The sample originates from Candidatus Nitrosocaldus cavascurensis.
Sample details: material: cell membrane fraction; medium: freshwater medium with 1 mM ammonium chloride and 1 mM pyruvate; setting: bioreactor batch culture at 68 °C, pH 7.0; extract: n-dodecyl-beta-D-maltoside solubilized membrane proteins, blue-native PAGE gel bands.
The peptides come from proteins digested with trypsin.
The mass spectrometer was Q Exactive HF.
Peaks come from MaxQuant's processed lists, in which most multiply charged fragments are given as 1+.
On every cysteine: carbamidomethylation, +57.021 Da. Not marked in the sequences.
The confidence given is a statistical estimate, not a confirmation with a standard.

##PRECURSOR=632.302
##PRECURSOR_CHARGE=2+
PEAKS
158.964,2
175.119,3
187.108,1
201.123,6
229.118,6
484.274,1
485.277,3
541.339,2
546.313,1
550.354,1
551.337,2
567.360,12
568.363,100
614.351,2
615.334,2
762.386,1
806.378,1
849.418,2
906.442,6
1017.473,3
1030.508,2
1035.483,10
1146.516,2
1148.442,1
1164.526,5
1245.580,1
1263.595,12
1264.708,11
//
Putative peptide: VEEGSESGWRK (high)
Formula: C53H82N16O20; Monoisotopic mass: 1262.5891 Da; Intensity explained: 27%; Cleavages seen: 6 of 10; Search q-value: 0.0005; Source protein: DUF432 domain-containing protein (NCAV_1319, A0A2K5AS74); Protein positions: 223-233; Organism: Candidatus Nitrosocaldus; Residues the ladder does not order: E6-S7, G8-K11
Interpreted peaks: a2 = 201.123, b2 = 229.118, y4 = 546.313, y5-H2O = 615.334, y6 = 762.386, y7 = 849.418, y8 = 906.442, y9-H2O = 1017.473, y9 = 1035.483, y10-H2O = 1146.516, y10 = 1164.526, prec = 1263.595